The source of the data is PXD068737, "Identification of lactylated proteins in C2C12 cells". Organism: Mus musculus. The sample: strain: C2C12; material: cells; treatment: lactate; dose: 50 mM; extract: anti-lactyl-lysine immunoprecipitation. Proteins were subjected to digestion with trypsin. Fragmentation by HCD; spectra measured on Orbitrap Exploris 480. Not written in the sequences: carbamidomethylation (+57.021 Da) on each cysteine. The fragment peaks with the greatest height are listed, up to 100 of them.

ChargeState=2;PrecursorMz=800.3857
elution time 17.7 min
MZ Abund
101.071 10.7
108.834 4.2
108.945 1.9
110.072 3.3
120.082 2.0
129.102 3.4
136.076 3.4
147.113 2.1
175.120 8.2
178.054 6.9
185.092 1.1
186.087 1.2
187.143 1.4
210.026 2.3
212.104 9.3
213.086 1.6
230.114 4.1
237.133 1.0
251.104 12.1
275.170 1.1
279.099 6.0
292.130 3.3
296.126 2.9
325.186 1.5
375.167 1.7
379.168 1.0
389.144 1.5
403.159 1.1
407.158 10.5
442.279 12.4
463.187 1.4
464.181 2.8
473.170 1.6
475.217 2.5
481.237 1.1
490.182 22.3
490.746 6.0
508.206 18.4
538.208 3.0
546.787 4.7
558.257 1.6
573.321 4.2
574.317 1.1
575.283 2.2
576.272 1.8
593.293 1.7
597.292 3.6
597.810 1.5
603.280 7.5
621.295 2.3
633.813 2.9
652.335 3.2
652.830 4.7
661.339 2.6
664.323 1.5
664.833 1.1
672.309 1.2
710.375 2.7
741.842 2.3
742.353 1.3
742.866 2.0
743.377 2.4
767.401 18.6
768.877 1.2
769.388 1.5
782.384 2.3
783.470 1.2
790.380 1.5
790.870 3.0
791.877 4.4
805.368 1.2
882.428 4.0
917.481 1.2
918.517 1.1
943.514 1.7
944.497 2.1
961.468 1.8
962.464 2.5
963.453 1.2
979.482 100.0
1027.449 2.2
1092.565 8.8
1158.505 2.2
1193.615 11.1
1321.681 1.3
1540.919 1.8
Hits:
1) DYQTLPDGHMPAVR (0.99)
Calculated monoisotopic mass: 1598.7511 Da
Error: +3.6 ppm
Intensity explained: 71%
Cleavages seen: 11 of 13
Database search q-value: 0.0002
Source protein: Actin-binding LIM protein 1 (Ablim1, Q8K4G5)
Residues: 770-783
Protein's organism: Mus musculus
Neutral mass: 1598.757 Da
Identified fragments:
immonium Q 101.071
immonium H 110.072
immonium Y 136.076
y1+ 175.120
internal PD-CO 185.092
internal QT-H2O 212.104
internal PD 213.086
internal QT 230.114
a2+ 251.104
b2+ 279.099
internal YQ 292.130
b3-H2O+ 389.144
b3+ 407.158
y4+ 442.279
y9-H2O++ 481.237
b4+ 508.206
internal PDGHM 538.208
y10++ 546.787
y5+ 573.321
a5+ 593.293
b5-H2O+ 603.280
b5+ 621.295
y12-H2O++ 652.335
y12-NH3++ 652.830
y12++ 661.339
y6+ 710.375
y13++ 742.866
y7+ 767.401
precursor-NH3++ 791.877
y8+ 882.428
y9-H2O+ 961.468
y9-NH3+ 962.464
y9+ 979.482
b9+ 1027.449
y10+ 1092.565
y11+ 1193.615
y12+ 1321.681